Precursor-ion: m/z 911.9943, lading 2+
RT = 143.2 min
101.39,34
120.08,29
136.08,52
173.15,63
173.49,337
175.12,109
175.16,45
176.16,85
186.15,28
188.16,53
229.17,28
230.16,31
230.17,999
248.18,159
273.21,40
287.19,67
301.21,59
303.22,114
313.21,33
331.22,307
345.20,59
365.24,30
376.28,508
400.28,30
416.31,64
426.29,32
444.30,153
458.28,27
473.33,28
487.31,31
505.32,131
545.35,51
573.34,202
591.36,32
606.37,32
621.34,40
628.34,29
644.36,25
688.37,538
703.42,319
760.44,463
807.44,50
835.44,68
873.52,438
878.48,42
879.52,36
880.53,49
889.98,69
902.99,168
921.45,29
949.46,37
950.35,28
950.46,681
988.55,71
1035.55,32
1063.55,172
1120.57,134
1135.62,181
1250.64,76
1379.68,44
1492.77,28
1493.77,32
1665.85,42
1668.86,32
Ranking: {"(+229.16)-TLEDFDLGPTEK(+229.16)": "99%"}
PTMs: a TMT 6/10/11-plex tag on the N-terminus and a TMT 6/10/11-plex tag on K12 | Mass error: -1.4 ppm | Intensity explained: 77% | Bonds covered: 11 of 11 | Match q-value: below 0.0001 | Observed mass: 1821.974 Da
Annotation: 120.08 (imm F), 230.17 (tag ion), 303.22 (a1), 331.22 (b1), 376.28 (y1), 416.31 (a2), 426.29 (b2-18), 444.30 (b2), 487.31 (y2-18), 505.32 (y2), 545.35 (a3), 573.34 (b3), 606.37 (y3), 688.37 (b4), 703.42 (y4), 760.44 (y5), 807.44 (a5), 835.44 (b5), 873.52 (y6), 902.99 (p-18(2+)), 950.46 (b6), 988.55 (y7), 1035.55 (a7), 1063.55 (b7), 1120.57 (b8), 1135.62 (y8), 1250.64 (y9), 1379.68 (y10), 1492.77 (y11), 1493.77 (y11 isotope)

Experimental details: The sample material stems from Sus scrofa domesticus. Sample details: strain: Large White; material: myocardial tissue. The protease here was trypsin. MS instrument: Orbitrap Fusion | fragmentation: HCD.